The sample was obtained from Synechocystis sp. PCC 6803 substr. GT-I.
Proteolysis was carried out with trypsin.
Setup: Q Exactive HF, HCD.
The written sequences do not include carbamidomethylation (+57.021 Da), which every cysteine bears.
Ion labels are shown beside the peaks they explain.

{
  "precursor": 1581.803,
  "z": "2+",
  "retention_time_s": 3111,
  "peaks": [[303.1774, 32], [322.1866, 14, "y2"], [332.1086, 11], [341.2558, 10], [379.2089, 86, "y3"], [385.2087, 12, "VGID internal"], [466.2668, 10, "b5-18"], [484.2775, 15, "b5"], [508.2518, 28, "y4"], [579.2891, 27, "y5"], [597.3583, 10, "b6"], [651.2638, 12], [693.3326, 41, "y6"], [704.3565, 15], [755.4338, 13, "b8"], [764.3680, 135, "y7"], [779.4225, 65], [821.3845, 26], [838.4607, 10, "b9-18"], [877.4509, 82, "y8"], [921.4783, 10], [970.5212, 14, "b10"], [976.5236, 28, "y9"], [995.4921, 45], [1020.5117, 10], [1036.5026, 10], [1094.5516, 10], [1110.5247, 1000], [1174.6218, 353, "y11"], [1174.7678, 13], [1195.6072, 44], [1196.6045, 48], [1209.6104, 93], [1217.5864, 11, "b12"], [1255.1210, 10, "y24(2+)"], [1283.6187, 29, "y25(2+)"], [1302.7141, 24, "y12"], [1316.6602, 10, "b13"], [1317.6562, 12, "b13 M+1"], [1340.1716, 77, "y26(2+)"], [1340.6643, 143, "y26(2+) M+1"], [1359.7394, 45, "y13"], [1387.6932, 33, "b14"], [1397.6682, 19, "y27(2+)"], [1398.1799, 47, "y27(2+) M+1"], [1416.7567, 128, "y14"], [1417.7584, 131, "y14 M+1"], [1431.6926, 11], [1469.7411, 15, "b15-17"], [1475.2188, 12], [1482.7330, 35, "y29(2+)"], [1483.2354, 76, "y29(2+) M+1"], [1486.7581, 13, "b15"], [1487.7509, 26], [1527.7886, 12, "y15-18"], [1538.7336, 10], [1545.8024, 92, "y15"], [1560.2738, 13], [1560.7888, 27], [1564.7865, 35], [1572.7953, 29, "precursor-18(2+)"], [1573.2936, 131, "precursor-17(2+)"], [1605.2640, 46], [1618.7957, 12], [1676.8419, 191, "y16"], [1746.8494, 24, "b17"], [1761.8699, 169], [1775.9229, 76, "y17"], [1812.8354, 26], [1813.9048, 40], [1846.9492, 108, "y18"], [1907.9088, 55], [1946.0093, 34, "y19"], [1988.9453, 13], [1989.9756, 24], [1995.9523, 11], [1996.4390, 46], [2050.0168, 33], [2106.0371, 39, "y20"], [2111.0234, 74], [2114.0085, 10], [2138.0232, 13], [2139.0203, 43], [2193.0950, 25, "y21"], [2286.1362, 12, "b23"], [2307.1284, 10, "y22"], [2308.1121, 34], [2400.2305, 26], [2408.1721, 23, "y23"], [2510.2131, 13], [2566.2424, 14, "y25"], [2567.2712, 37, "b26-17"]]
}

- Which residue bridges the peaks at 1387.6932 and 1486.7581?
  The residue matching the gap of 99.0649 is valine (V), residue mass 99.0684.

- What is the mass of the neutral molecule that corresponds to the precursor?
  3161.591 Da, calculated as (m/z − 1.00728) × 2.

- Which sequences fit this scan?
  VVGIDLGTTNSCVAVMEGGKPTVIANAEGFR
ID confidence: firm
Alternative assignments: none close

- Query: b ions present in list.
  b5, b6, b8, b10, b12, b13, b14, b15, b17 and b23.

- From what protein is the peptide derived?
  Chaperone protein DnaK2 (dnaK2, P22358), residues 4 to 34.

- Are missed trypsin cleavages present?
  No.

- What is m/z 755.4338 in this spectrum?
  The ion b8 accounts for m/z 755.4338: the first 8 residues (VVGIDLGT), charge 1+.